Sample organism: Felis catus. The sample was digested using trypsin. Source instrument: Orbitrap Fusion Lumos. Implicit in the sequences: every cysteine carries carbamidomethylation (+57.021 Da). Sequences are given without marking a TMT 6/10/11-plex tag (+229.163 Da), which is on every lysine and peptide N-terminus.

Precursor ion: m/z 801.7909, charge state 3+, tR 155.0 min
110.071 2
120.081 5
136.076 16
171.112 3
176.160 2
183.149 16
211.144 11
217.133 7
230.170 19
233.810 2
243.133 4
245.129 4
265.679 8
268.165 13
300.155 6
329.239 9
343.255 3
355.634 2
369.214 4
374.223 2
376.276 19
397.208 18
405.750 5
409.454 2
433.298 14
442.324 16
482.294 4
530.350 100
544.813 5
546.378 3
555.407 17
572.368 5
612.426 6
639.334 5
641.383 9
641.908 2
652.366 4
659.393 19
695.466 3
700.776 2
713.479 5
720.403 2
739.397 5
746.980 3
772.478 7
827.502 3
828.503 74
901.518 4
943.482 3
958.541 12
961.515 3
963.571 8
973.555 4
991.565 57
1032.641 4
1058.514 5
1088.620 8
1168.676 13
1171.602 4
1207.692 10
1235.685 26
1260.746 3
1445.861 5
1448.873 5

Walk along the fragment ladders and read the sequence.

A neutral mass of 2402.351 Da follows from the precursor at m/z 801.7909 with charge 3+.

y-ion series, C-terminus onward, starting at 19.018 (water plus a proton):
y1 376.276: +357.258 = K(+229.16)
y2 433.298: +57.022 = G
y3 530.350: +97.052 = P
y4 659.393: +129.043 = E
y5 772.478: +113.085 = L/I
y6 901.518: +129.040 = E
y7 958.541: +57.023 = G
y9 1168.676: +210.135 = possibly L/I + P
Intact peptide (MH+) less the final y ion: 1234.68 = a gap (residues unknown)

b ions: N-terminus first, starting mass one proton (1.007):
b1 329.239: +328.232 = V with the terminal +229.16
b2 442.324: +113.085 = L/I
b3 555.407: +113.083 = L/I
b4 612.426: +57.019 = G
b5 713.479: +101.053 = T
b6 828.503: +115.024 = D
b7 991.565: +163.062 = Y
b8 1088.620: +97.055 = P
b9 1235.685: +147.065 = F

That gives VLLGTDYPF[210.135 Da]GELEPGK; these steps do not settle the rest. Leu and Ile weigh the same, so both are written L.

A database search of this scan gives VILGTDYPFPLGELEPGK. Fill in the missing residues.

210.135 = PL (calculated 210.137)
Peptide mass: 2402.350 Da (calculated).

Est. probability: 99%
Labelled peaks: [(120.08, "imm F"), (136.08, "imm Y"), (171.11, "internal LG"), (183.15, "internal PL-CO"), (211.14, "internal PL"), (217.13, "internal PF-CO"), (230.17, "whole tag"), (243.13, "internal EL"), (245.13, "internal PF"), (265.68, "y3^2"), (268.17, "internal PLG"), (300.16, "internal LGE"), (329.24, "b1"), (376.28, "y1"), (397.21, "internal PLGE"), (433.30, "y2"), (442.32, "b2"), (530.35, "y3"), (555.41, "b3"), (612.43, "b4"), (639.33, "internal PLGELE"), (641.38, "y4-H2O"), (659.39, "y4"), (695.47, "b5-H2O"), (713.48, "b5"), (772.48, "y5"), (828.50, "b6"), (901.52, "y6"), (958.54, "y7"), (963.57, "a7"), (973.56, "b7-H2O"), (991.57, "b7"), (1088.62, "b8"), (1168.68, "y9"), (1207.69, "a9"), (1235.69, "b9")]